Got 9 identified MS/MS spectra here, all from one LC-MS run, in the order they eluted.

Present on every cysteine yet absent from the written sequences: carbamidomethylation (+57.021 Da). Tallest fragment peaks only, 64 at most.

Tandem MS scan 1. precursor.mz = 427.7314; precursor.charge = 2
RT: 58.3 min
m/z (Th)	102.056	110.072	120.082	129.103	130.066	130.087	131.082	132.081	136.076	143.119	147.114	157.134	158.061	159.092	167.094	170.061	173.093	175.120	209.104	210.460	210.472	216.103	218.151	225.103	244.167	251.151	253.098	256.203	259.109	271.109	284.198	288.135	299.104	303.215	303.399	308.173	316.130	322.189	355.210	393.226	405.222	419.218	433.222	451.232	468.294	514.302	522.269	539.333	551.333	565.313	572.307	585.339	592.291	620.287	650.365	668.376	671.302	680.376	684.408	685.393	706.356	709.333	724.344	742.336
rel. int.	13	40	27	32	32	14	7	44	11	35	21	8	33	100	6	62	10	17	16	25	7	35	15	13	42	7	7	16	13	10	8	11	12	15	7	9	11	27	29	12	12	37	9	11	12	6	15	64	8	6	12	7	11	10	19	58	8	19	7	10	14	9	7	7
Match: WEALHAK
Match confidence: 0.99
Elemental formula: C40H59N11O10; Monoisotopic mass: 853.4446 Da; Precursor error: +4.2 ppm; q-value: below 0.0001; Protein match: Holocytochrome c-type synthase (Cchl, Q9VD55)
Marked peaks: 159.092 [imm(W)], 539.333 [y5], 668.376 [y6], 110.072 [imm(H)], 419.218 [precursor-NH3++], 129.103 [y1-H2O], 355.210 [y3], 322.189 [int ALH], 147.114 [y1], 650.365 [y6-H2O], 218.151 [y2], 130.087 [y1-NH3], 102.056 [imm(E)], 393.226 [int ALHA], 468.294 [y4], 288.135 [a2], 316.130 [b2], 451.232 [int EALH]

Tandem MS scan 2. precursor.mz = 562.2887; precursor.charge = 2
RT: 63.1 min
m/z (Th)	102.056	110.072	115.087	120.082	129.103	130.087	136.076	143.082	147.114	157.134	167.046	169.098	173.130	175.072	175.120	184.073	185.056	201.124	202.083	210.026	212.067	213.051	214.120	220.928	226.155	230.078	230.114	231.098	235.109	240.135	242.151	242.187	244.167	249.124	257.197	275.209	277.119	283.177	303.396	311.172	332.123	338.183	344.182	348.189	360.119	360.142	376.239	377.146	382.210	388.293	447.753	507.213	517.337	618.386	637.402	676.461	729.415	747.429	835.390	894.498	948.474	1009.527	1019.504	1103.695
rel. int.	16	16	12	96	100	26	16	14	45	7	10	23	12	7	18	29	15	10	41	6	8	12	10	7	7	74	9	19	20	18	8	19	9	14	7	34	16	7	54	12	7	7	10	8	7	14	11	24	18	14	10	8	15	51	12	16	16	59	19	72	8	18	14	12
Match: NDFETEIKK
Match confidence: 0.99
Elemental formula: C49H78N12O18; Monoisotopic mass: 1122.5557 Da; Precursor error: +6.4 ppm; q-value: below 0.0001; Protein match: Sphingosine-1-phosphate lyase (Sply, Q9V7Y2)
Marked peaks: 129.103 [y1-H2O], 120.082 [imm(F)], 230.078 [b2], 894.498 [y7], 747.429 [y6], 618.386 [y5], 147.114 [y1], 202.083 [a2], 275.209 [y2], 130.087 [y1-NH3], 377.146 [b3], 242.187 [int IK], 231.098 [int ET], 1009.527 [y8], 729.415 [y6-H2O], 102.056 [imm(E)], 277.119 [int FE], 517.337 [y4], 249.124 [int FE-CO], 360.142 [int ETE], 388.293 [y3], 213.051 [b2-NH3], 344.182 [int TEI], 447.753 [y7++], 507.213 [int FETE], 212.067 [b2-H2O], 360.119 [b3-NH3], 257.197 [y2-H2O]

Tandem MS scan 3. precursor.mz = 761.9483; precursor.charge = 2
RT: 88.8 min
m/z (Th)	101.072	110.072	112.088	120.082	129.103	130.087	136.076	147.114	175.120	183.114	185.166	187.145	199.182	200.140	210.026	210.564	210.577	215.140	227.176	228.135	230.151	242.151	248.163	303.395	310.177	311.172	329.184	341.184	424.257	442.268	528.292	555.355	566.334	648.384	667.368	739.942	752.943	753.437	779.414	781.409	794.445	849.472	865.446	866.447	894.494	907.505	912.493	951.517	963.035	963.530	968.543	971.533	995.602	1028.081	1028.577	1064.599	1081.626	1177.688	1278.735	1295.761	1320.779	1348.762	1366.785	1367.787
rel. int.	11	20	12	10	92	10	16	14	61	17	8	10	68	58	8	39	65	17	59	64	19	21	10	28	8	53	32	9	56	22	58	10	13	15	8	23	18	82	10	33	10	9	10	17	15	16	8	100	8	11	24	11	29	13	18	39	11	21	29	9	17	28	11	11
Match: NITLIGINRPQQR
Match confidence: 0.99
Elemental formula: C65H115N23O19; Monoisotopic mass: 1521.8740 Da; Precursor error: +5.3 ppm; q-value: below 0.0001; Protein match: LP03547p (Srlp, Q9VG69)
Marked peaks: 951.517 [y8-NH3], 753.437 [precursor-NH3++], 199.182 [int LI-CO], 228.135 [b2], 175.120 [y1], 227.176 [int LI], 528.292 [y4], 200.140 [a2], 424.257 [b4-H2O], 311.172 [b3-H2O], 1064.599 [y9-NH3], 781.409 [y6-NH3], 329.184 [b3], 1278.735 [y11-NH3], 995.602 [b9], 968.543 [y8], 442.268 [b4], 1177.688 [y10-NH3], 752.943 [precursor-H2O++], 215.140 [int IT], 648.384 [y11++], 894.494 [y7-NH3], 112.088 [imm(R-NH3)], 101.072 [imm(Q)], 1081.626 [y9], 187.145 [int IT-CO], 555.355 [b5], 1295.761 [y11], 667.368 [y5-NH3]

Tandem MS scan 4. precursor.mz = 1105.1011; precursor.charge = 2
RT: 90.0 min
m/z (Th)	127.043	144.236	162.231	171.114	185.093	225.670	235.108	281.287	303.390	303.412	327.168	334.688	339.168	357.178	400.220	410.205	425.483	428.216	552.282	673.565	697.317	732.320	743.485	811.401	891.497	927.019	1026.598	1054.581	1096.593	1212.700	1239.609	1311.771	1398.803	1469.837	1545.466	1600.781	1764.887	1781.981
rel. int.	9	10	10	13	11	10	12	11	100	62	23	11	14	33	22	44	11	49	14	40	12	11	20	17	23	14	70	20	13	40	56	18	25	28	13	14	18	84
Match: TPSAAPSGAASVSVPADRVEVLK
Match confidence: 0.90
Elemental formula: C95H161N27O33; Monoisotopic mass: 2208.1750 Da; Precursor error: +5.7 ppm; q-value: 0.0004; Protein match: Dihydrolipoamide acetyltransferase component of pyruvate dehydrogenase complex (Dbct, Q9VXY3)
Marked peaks: 1781.981 [y18], 1026.598 [y9], 428.216 [b5], 410.205 [b5-H2O], 1212.700 [y11], 357.178 [b4], 1469.837 [y14], 1398.803 [y13], 327.168 [int PSAA], 891.497 [y18++], 400.220 [a5], 1054.581 [y22++], 743.485 [y6], 1311.771 [y12], 811.401 [b10], 339.168 [b4-H2O], 927.019 [y19++], 1096.593 [precursor-NH3++], 171.114 [a2], 185.093 [int PS]

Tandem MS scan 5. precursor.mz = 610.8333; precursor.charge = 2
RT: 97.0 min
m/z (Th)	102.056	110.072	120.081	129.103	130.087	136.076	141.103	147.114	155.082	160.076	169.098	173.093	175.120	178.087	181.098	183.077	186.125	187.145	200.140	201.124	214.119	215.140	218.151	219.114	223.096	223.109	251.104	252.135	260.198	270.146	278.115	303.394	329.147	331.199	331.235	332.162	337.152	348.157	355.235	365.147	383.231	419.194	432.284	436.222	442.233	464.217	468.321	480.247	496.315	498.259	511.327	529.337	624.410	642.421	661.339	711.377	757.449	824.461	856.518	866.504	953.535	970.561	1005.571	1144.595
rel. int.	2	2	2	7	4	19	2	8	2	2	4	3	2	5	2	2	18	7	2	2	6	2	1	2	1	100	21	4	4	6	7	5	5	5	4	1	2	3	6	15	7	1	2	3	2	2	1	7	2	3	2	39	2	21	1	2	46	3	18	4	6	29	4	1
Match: NSYVPIESLAK
Match confidence: 0.98
Elemental formula: C55H89N13O18; Monoisotopic mass: 1219.6449 Da; Precursor error: +5.9 ppm; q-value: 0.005
Marked peaks: 757.449 [y7], 136.076 [imm(Y)], 856.518 [y8], 365.147 [b3], 147.114 [y1], 129.103 [y1-H2O], 331.235 [y3], 130.087 [y1-NH3], 436.222 [a4], 102.056 [imm(E)], 464.217 [b4], 200.140 [y2-H2O], 201.124 [y2-NH3], 337.152 [a3], 218.151 [y2]

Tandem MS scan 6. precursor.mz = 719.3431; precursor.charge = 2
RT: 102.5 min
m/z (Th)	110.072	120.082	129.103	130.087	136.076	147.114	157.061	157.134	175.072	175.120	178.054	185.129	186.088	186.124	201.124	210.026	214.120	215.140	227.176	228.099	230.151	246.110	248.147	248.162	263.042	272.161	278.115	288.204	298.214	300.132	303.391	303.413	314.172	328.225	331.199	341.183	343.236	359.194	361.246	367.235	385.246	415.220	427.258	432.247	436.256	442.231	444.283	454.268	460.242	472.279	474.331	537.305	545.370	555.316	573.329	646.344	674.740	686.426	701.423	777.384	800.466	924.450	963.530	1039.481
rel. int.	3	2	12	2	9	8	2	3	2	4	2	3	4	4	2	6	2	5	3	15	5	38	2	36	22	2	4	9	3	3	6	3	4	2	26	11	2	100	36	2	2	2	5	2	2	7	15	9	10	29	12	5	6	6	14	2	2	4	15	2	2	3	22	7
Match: ANNVDFMDAEALK
Match confidence: 0.90
Elemental formula: C61H96N16O22S; Monoisotopic mass: 1436.6606 Da; Precursor error: +7.7 ppm; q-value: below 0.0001; Protein match: Large ribosomal subunit protein uL1 (RpL10Ab, Q9VTP4)
Marked peaks: 129.103 [y1-H2O], 147.114 [y1], 1039.481 [y9], 186.088 [b2], 924.450 [y8], 300.132 [b3], 130.087 [y1-NH3], 120.082 [imm(F)], 777.384 [y7], 646.344 [y6]

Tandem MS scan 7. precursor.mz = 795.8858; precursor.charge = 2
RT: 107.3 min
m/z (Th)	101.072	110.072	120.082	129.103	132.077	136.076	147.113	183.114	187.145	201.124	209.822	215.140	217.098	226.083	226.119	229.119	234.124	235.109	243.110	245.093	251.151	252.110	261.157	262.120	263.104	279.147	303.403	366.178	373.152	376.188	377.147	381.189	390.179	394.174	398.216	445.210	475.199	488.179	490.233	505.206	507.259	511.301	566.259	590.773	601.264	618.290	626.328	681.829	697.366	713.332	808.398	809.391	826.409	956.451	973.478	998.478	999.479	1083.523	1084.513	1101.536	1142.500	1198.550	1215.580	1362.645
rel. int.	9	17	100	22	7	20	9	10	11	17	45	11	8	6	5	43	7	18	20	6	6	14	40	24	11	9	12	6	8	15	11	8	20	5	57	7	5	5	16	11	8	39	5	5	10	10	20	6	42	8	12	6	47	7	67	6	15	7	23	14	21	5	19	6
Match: IDFNQFEADIHNK
Match confidence: 0.99
Elemental formula: C71H103N19O23; Monoisotopic mass: 1589.7474 Da; Precursor error: +6.0 ppm; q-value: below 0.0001; Protein match: NADH dehydrogenase [ubiquinone] 1 alpha subcomplex subunit 10, mitochondrial (ND-42, P91929)
Marked peaks: 120.082 [imm(F)], 973.478 [y8], 398.216 [y3], 826.409 [y7], 229.119 [b2], 697.366 [y6], 261.157 [y2], 511.301 [y4], 262.120 [int FN], 1084.513 [y9-NH3], 129.103 [y1-H2O], 243.110 [int NQ], 390.179 [int FNQ], 626.328 [y5], 1215.580 [y10], 235.109 [int DF-CO], 201.124 [a2], 110.072 [imm(H)], 490.233 [b4], 376.188 [b3], 1101.536 [y9], 252.110 [int HN], 808.398 [y7-H2O], 505.206 [int DFNQ], 263.104 [int DF], 377.147 [int DFN], 618.290 [b5], 601.264 [b5-NH3], 147.113 [y1], 101.072 [imm(Q)], 381.189 [y3-NH3], 234.124 [int FN-CO], 1083.523 [y9-H2O], 956.451 [y8-NH3], 366.178 [int DIH], 251.151 [int IH], 681.829 [y11++], 1362.645 [y11], 1198.550 [y10-NH3]

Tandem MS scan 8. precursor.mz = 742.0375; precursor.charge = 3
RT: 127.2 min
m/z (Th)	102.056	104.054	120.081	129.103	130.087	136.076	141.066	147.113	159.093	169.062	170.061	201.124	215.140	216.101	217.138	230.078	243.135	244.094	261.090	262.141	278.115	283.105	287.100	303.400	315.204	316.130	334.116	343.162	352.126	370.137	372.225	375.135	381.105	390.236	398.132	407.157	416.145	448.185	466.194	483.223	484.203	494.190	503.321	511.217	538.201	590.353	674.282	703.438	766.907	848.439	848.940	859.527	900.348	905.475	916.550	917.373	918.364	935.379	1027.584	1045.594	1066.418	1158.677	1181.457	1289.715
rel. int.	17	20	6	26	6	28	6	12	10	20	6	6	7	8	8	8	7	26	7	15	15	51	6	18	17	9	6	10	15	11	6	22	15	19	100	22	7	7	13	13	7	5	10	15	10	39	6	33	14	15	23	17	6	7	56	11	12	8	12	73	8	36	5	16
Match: EGNDLYNEMIEGGVISLKDK
Match confidence: 0.99
Elemental formula: C95H154N24O35S; Monoisotopic mass: 2223.0729 Da; Precursor error: +8.0 ppm; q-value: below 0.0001
Marked peaks: 398.132 [b4-H2O], 1045.594 [y10], 916.550 [y9], 283.105 [b3-H2O], 590.353 [y5], 1158.677 [y11], 703.438 [y6], 136.076 [imm(Y)], 244.094 [int NE], 129.103 [y1-H2O], 848.940 [y15++ isotope], 407.157 [int YNE], 375.135 [int NEM], 169.062 [b2-H2O], 104.054 [imm(M)], 390.236 [y3], 859.527 [y8], 102.056 [a1], 1289.715 [y12], 262.141 [y2], 848.439 [y15++], 278.115 [int YN], 511.217 [b5-H2O], 766.907 [y14++], 147.113 [y1], 1027.584 [y10-H2O], 917.373 [b8-H2O], 343.162 [int NDL], 538.201 [int YNEM], 503.321 [y4], 230.078 [int ND], 935.379 [b8], 1066.418 [b9], 216.101 [int NE-CO], 261.090 [int EM], 243.135 [int IE], 215.140 [int IE-CO], 416.145 [b4], 287.100 [int GND], 130.087 [y1-NH3], 201.124 [int IS], 674.282 [b6-H2O], 372.225 [y3-H2O]

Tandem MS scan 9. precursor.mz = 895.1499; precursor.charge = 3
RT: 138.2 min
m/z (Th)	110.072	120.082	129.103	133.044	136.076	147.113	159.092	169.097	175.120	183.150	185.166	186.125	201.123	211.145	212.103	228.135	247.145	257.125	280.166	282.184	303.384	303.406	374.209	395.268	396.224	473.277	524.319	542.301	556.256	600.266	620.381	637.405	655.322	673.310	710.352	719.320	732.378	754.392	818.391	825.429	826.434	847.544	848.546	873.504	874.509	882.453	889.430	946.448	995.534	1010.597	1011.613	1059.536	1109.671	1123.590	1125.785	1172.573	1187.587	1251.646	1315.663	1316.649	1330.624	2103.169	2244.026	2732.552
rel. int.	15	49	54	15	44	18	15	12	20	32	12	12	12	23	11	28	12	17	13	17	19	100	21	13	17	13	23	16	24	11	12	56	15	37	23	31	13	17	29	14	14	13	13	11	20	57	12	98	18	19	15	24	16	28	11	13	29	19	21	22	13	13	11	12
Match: KNPALIPLYVCVGAGAIGAVYYM(+15.99)AR
Match confidence: 0.99
Elemental formula: C123H195N31O32S2; Monoisotopic mass: 2682.4026 Da; Precursor error: +9.4 ppm; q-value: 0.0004; Protein match: GEO09626p1 (ND-MLRQ, Q8SYJ2)
Marked peaks: 946.448 [y8], 882.453 [y8-CH4SO], 637.405 [b6], 136.076 [imm(Y)], 719.320 [y5], 818.391 [y6], 1187.587 [y11], 1123.590 [y11-CH4SO], 228.135 [int VGA], 556.256 [y4], 1059.536 [y9], 524.319 [b5], 1315.663 [y13], 374.209 [int PLY], 175.120 [y1], 1010.597 [b9], 1251.646 [y13-CH4SO], 995.534 [y9-CH4SO], 396.224 [int NPAL], 282.184 [int PAL], 754.392 [y6-CH4SO], 257.125 [int GAGA], 1109.671 [b10], 133.044 [imm(C(cam))], 655.322 [y5-CH4SO], 826.434 [y7-CH4SO isotope], 825.429 [y7-CH4SO], 732.378 [int PLYVCV], 848.546 [b8 isotope], 473.277 [int PLYV], 395.268 [int PALI], 847.544 [b8], 620.381 [b6-NH3], 889.430 [y7]

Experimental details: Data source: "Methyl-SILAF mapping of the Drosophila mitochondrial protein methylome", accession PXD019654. organism=Drosophila melanogaster. Proteins were subjected to digestion with trypsin. MS2 fragmentation method: HCD.